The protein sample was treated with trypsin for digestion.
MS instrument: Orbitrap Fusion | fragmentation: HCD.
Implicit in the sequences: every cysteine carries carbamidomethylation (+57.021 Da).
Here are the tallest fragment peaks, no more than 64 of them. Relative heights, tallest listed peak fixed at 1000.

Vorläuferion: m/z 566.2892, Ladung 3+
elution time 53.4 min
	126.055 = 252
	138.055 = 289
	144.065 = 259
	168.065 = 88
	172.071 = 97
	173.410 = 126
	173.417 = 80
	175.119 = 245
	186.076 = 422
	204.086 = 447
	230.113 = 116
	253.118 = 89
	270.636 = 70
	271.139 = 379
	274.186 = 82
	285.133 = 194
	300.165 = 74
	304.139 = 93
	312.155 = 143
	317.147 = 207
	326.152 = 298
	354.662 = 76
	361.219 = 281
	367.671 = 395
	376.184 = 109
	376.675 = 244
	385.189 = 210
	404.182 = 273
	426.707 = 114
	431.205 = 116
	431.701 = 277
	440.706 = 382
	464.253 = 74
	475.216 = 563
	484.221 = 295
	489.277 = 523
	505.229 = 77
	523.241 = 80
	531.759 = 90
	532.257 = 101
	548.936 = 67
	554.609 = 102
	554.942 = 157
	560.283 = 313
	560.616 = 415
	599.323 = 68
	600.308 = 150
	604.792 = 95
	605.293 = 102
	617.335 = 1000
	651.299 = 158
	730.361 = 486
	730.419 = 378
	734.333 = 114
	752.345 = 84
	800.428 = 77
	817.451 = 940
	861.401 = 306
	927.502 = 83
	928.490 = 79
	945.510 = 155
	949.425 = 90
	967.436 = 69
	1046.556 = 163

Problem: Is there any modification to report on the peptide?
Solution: Nope.

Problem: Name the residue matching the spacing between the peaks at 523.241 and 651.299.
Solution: The gap is 128.058, which matches glutamine (Q), residue mass 128.059.

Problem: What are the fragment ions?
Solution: y(1) at 175.119; y(2) at 274.186; y(3) at 361.219; y(4) at 489.277; y(5) at 617.335; y(6) at 730.419; y(7) at 817.451; y(8) at 945.510; y(9) at 1046.556; b(2) at 285.133; b(4) at 523.241; b(5) at 651.299; b(5)^2+ at 326.152; b(6) at 752.345; b(6)^2+ at 376.675; b(7)^2+ at 440.706; b(8) at 967.436; b(8)^2+ at 484.221; b(10)^2+ at 604.792; y(5)-H2O at 599.323; y(5)-NH3 at 600.308; y(5)-H2O^2+ at 300.165; y(7)-NH3 at 800.428; y(8)-H2O at 927.502; y(8)-NH3 at 928.490; y(8)-H2O^2+ at 464.253; b(3)-H2O at 404.182; b(4)-H2O at 505.229; b(4)-H2O^2+ at 253.118; b(5)-H2O^2+ at 317.147; b(6)-H2O at 734.333; b(6)-H2O^2+ at 367.671; b(7)-H2O^2+ at 431.701; b(8)-H2O at 949.425; b(8)-H2O^2+ at 475.216; b(9)-H2O^2+ at 531.759; p-H2O^3+ at 560.283; p-NH3^3+ at 560.616; int. TQ at 230.113; b(9)-H2O^2+ isotope at 532.257; b(10)^2+ isotope at 605.293

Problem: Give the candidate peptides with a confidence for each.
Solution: HFHTQTQSLQQSVR
Est. probability: 99%

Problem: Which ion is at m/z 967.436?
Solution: m/z 967.436 = b(8); the first 8 residues (HFHTQTQS), charge 1+.

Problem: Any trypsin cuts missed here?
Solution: Missed sites: 0.

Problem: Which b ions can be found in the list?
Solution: b2, b4, b5, b6, b7, b8 and b10.